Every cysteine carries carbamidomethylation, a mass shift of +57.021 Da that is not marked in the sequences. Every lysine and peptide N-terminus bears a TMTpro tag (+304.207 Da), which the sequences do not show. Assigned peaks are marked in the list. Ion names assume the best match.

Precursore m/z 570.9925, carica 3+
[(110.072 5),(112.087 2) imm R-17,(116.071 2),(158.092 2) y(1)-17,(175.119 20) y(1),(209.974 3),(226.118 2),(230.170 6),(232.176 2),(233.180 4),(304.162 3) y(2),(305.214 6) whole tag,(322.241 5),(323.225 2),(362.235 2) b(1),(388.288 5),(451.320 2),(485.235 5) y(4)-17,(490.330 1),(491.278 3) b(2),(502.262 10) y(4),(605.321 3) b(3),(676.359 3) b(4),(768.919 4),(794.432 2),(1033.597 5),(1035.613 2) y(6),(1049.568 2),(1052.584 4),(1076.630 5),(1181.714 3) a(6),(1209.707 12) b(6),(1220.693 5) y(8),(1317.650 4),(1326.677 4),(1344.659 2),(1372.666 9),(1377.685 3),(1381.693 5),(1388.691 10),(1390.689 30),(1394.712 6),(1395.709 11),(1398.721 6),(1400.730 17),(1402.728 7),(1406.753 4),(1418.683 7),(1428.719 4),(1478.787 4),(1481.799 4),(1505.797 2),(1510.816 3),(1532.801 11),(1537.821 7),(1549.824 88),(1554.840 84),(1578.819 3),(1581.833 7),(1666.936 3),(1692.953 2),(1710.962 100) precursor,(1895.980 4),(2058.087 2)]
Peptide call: GENATKPTER, 0.90
Modified residues: only the fixed ones | Explained intensity: 30% | Cleavages seen: 7 of 9 | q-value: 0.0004 | Species: Python bivittatus

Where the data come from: Sample origin: Python bivittatus. The study asks how post-prandial cardiac hypertrophy in Burmese pythons regresses during fasting after a meal. Python ventricular tissue from several feeding timepoints (2 pythons per timepoint, 2 preparations per ventricle) was profiled by TMT-based proteomics alongside transcriptomics, and FoxO1 function was tested in cultured cardiomyocytes treated with post-fed python plasma. Sample conditions: material: heart ventricle tissue; mixed: pooled feeding timepoints (TMT multiplex). Digestion of the proteins employed trypsin. What were the spectra measured on? Q Exactive HF-X. Fragments with a clear isotope pattern were recalculated as singly charged ions.